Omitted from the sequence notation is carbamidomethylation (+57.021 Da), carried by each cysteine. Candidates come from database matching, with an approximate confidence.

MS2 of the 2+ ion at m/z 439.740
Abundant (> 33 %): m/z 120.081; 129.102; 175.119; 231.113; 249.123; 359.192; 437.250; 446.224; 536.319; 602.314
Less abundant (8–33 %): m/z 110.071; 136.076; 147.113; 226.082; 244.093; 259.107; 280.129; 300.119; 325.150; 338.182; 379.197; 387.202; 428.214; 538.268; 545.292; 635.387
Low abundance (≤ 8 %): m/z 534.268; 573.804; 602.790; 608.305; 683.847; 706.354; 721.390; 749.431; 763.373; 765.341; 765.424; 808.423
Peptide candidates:
1) ENVVVYR (99%)
PTMs: none
Elemental formula: C39H63N11O12
Calculated monoisotopic mass: 877.4658 Da
Share of listed intensity explained: 29%
Backbone bonds with an ion: 6 of 6
Protein match: DNA excision repair protein ERCC-6-like (ERCC6L, Q2NKX8)
Location: 577-583
Species: Homo sapiens
Order taken from the database: none
Ion assignments: 136.076 (Y immonium), 175.119 (y1), 226.082 (b2-18), 244.093 (b2), 325.150 (b3-18), 338.182 (y2), 437.250 (y3), 536.319 (y4), 635.387 (y5), 749.431 (y6)

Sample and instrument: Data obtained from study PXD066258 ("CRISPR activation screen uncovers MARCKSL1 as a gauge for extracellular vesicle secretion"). Species: Homo sapiens. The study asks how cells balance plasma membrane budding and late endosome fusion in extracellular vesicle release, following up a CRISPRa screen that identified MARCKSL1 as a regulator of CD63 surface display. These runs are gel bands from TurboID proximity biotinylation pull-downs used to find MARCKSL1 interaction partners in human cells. Proteolysis was carried out with trypsin. Peptides were fragmented with HCD.